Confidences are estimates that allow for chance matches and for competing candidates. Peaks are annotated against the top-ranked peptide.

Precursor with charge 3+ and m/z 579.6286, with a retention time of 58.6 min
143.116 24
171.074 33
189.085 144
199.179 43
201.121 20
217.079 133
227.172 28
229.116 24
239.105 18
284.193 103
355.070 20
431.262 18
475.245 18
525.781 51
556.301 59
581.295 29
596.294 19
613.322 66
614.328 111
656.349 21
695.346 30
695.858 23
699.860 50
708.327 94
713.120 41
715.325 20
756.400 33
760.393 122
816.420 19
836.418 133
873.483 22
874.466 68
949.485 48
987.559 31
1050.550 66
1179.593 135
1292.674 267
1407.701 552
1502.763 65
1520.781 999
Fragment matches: 708.327 [y5], 836.418 [y6 +K], 1050.550 [y8 +TI], 525.781 [y8²⁺], 1179.593 [y9 +E], 1292.674 [y10 +L], 1407.701 [y11 +D], 1520.781 [y12 +I], 217.079 [b2 +SE], 581.295 [y9-H2O²⁺], 695.346 [y11-H2O²⁺], 1502.763 [y12-H2O], 816.420 [y13-H2O²⁺], 189.085 [a2], 201.121 [internal-ID-CO], 229.116 [internal-ID]
Peptide candidates:
1. SEIDLETIKQEFER | 0.99
Chemical formula: C75H121N19O28; Calculated mass: 1735.8628 Da; Explained intensity: 73%; Bond coverage: 7 of 13; Precursor neutral mass: 1735.864 Da
Probable second peptide in the scan: GILLFGPPGTGK (2+, m/z 578.84): 284.193 [b3], 556.301 [y6], 613.322 [y7], 760.393 [y8]

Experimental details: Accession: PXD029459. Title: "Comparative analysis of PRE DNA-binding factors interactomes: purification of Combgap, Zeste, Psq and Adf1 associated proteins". In terms of species, the sample is from Drosophila melanogaster. Experimental condition: strain: S2 cells; material: nuclear extract; extract: immunoprecipitation eluate. Digestion: trypsin. Which instrument? Orbitrap Fusion Lumos.